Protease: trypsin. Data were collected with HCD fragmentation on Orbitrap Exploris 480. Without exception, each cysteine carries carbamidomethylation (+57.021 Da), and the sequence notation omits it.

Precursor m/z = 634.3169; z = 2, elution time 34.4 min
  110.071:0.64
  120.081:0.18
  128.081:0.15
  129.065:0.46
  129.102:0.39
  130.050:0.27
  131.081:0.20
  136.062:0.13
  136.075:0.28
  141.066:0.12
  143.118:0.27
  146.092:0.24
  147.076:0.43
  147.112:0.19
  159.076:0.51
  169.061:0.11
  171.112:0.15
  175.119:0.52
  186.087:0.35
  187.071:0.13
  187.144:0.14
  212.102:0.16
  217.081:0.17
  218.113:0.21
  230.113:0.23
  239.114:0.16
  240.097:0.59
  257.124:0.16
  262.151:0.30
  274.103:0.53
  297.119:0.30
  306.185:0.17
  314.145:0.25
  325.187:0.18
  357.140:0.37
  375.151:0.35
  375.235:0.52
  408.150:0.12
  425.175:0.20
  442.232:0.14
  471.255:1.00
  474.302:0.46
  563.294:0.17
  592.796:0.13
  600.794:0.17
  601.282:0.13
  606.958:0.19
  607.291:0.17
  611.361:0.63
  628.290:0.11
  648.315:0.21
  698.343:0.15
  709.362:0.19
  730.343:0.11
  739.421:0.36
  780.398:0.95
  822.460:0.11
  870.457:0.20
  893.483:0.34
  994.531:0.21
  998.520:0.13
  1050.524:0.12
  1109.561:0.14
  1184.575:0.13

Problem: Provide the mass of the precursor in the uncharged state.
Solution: 1266.619 Da. Working: subtract the proton mass 1.00728 from the m/z, then multiply by 2.

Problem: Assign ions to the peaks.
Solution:
110.071 immonium H
129.065 y1-H2O
130.050 y1-NH3
131.081 a2
141.066 b2-H2O
147.076 y1
159.076 b2
218.113 y2
274.103 b3
325.187 internal-PGVA
357.140 b4-H2O
375.151 b4
471.255 y5
709.362 y7
780.398 y8
893.483 y9
994.531 y10
1050.524 b11
1109.561 y11

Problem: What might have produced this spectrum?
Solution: TGDTIATHPGVAQ
How sure: 99%

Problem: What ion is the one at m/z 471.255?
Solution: The peak at m/z 471.255 comes from y5, that is, the last 5 residues (PGVAQ), charge 1+.

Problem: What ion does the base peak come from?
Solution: The peak at m/z 471.255 belongs to y5, i.e. the last 5 residues (PGVAQ), charge 1+.